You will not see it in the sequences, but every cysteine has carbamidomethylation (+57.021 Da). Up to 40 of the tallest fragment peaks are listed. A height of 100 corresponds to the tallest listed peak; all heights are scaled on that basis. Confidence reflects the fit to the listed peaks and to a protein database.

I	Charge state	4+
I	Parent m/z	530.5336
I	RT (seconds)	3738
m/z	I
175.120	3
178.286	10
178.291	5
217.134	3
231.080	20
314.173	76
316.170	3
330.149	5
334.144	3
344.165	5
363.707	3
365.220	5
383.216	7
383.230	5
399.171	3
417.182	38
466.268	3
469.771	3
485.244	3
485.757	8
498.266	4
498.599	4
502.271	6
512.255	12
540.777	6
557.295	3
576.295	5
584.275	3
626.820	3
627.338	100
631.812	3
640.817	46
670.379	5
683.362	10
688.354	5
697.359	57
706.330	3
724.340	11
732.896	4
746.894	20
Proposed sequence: HNASNSLKDIAELVPFAHR
Conf.: 0.90
Modified residues: none
Elemental formula: C93H147N29O28
Monoisotopic mass: 2118.0970 Da
Precursor mass error: +3.9 ppm
Share of listed intensity explained: 68%
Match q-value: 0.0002
Protein match: 23S rRNA 5-hydroxycytidine C2501 synthase (rlhA, P76104)
Protein's organism: Escherichia coli
Marked peaks:
ion	m/z
y1	175.12
y5 2+	314.17
y6 2+	363.71
y3	383.22
b14 3+	498.27
b14 3+ 13C	498.60
b10 2+	540.78
b11 2+	576.30
y5	627.34
b12-H2O 2+	631.81
b12 2+	640.82
b13-H2O 2+	688.35
b13 2+	697.36
b7-H2O	706.33
b7	724.34
b14 2+	746.89

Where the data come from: The sample derives from Escherichia coli. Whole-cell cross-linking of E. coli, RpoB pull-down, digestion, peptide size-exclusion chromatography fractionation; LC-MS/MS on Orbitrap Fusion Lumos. Conditions of this sample: fraction: peptide SEC fraction 9. Enzymatic digestion was performed using trypsin. Mass spectrometer Orbitrap Fusion Lumos, fragmentation HCD.